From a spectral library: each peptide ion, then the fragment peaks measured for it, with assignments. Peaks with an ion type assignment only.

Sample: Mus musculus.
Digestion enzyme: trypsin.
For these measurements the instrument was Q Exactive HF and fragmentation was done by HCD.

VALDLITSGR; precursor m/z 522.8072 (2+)
143.118 999 a2
158.092 93 y1-NH3
171.113 732 b2
175.119 465 y1
300.155 163 internal-ALD
319.172 117 y3
342.203 181 internal-LDL
371.226 120 a4
399.223 129 b4
420.221 480 y4
513.804 93 precursor-H2O++
533.303 452 y5
646.388 456 y6
761.416 548 y7
874.495 364 y8
945.533 187 y9
Assignment confidence: very strong

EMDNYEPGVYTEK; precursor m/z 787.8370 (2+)
129.102 512 y1-H2O
130.087 129 y1-NH3
136.076 381 immonium Y
147.113 205 y1
233.095 262 a2
243.081 149 b2-H2O
254.151 224 internal-PGV
258.145 105 y2-H2O
261.089 87 b2
276.157 84 y2
348.120 197 a3
358.108 170 b3-H2O
377.202 234 y3
417.216 92 internal-PGVY
472.152 123 b4-H2O
473.139 83 b4-NH3
540.265 284 y4
635.217 159 b5-H2O
639.337 79 y5
696.356 84 y6
775.402 136 y7-H2O
793.410 999 y7
904.447 185 y8-H2O
922.458 120 y8
Assignment confidence: very strong

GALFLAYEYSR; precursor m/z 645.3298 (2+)
120.081 999 immonium F
129.066 96 b2
136.076 686 immonium Y
157.133 143 internal-AL-CO
158.092 95 y1-NH3
175.119 445 y1
185.129 124 internal-AL
207.112 119 internal-AY-CO
233.165 361 internal-LF-CO
235.108 68 internal-AY
242.150 624 b3
261.160 204 internal-LF
262.152 69 y2
361.223 114 a4
389.217 140 b4
408.186 69 y3-NH3
425.215 201 y3
554.255 153 y4
717.320 420 y5
788.356 714 y6
901.440 568 y7
1048.505 248 y8
Assignment confidence: very strong

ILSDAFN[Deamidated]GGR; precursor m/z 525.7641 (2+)
120.081 382 immonium F
158.092 90 y1-NH3
173.129 126 internal-LS-CO
175.119 361 y1
183.113 91 internal-LS-H2O
199.181 999 a2
201.124 169 internal-LS
203.066 71 internal-SD
227.176 260 b2
274.101 64 internal-SDA
289.162 944 y3
386.179 50 y4-H2O
404.189 329 y4
551.258 170 y5
622.294 382 y6
737.320 118 y7
824.353 699 y8
937.440 123 y9
Assignment confidence: very strong